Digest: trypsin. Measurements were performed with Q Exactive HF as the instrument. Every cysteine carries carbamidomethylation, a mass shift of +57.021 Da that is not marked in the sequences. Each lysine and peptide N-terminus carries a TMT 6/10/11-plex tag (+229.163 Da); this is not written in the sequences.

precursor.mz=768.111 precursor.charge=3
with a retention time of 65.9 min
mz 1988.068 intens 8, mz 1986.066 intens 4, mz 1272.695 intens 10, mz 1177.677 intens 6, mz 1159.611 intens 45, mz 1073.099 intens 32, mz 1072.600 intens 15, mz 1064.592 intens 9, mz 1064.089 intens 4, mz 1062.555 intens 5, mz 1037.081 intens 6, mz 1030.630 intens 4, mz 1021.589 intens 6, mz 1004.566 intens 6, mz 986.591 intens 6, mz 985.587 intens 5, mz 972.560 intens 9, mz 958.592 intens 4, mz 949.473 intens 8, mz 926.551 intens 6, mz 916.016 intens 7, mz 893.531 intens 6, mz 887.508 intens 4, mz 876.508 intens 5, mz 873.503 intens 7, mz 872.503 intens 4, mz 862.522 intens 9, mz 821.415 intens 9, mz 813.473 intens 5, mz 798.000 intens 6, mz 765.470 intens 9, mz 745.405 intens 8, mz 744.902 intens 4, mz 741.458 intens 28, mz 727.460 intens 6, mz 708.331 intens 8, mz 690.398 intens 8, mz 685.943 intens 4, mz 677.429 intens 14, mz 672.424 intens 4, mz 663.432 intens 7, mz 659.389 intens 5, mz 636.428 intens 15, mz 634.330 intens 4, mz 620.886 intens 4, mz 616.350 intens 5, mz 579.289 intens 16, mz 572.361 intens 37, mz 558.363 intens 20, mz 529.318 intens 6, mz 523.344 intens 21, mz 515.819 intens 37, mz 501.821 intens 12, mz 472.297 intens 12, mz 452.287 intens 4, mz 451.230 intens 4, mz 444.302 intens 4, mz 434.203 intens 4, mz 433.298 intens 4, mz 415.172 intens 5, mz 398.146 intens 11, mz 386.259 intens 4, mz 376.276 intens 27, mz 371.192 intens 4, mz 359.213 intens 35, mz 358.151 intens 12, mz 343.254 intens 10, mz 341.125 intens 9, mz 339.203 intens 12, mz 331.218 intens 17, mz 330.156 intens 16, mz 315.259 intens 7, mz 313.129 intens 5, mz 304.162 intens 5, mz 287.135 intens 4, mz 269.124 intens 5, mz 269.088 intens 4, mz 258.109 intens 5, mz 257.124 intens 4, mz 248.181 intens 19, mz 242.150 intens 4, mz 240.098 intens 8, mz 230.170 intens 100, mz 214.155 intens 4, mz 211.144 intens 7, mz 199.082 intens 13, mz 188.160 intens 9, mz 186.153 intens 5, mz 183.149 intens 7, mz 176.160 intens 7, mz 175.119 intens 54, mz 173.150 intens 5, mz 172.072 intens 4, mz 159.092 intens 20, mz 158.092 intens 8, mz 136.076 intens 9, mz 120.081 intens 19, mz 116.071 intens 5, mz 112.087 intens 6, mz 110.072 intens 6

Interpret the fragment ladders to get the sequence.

The 3+ precursor ion, m/z 768.111, has neutral mass 2301.311 Da.

y ladder from the C-terminus, baseline water + proton = 19.018:
y1 175.119: +156.101 = R
y2 304.162: +129.043 = E
y3 451.230: +147.068 = F
y4 579.289: +128.059 = Q
y5 708.331: +129.042 = E
y6 821.415: +113.084 = L/I
y7 949.473: +128.058 = Q
y8 1062.555: +113.082 = L/I
y9 1159.611: +97.056 = P
y10 1272.695: +113.084 = L/I
Whole peptide (MH+) minus the last y ion: 1029.62 = a stretch of undetermined residues

Stepping through the b ions from the N-terminus, beginning from a proton (1.007):
b1 359.213: +358.206 = E with the terminal +229.16
b2 472.297: +113.084 = L/I
b3 529.318: +57.021 = G
b4 616.350: +87.032 = S
b6 1030.630: +414.280 = a gap consistent with G + K(+229.16)

Putting the steps together: ELGS<414.280>LPLQLEQFER. This is not a full sequence. Leu and Ile weigh the same, so both are written L.

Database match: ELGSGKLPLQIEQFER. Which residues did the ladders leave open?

GK(+229.16) weighs 414.279, for the gap of 414.280.
Peptide mass: 2301.310 Da (calculated).

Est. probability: 99%
Fragment assignments: 175.119 y(1)+, 304.162 y(2)+, 451.230 y(3)+, 579.289 y(4)+, 708.331 y(5)+, 821.415 y(6)+, 949.473 y(7)+, 1062.555 y(8)+, 1159.611 y(9)+, 1272.695 y(10)+, 887.508 y(13)++, 916.016 y(14)++, 972.560 y(15)++, 359.213 b(1)+, 472.297 b(2)+, 529.318 b(3)+, 616.350 b(4)+, 1030.630 b(6)+, 515.819 b(6)++, 572.361 b(7)++, 620.886 b(8)++, 677.429 b(9)++, 741.458 b(10)++, 798.000 b(11)++, 862.522 b(12)++, 926.551 b(13)++, 158.092 y(1)-NH3+, 287.135 y(2)-NH3+, 434.203 y(3)-NH3+, 331.218 a(1)+, 444.302 a(2)+, 183.149 int LP-CO, 211.144 int LP, 214.155 int LQ-CO, 240.098 int EQ-H2O, 242.150 int LQ, 258.109 int EQ, 339.203 int PLQ, 371.192 int QIE, 452.287 int LPLQ, 112.087 imm R-NH3, 120.081 imm F, 230.170 cleaved tag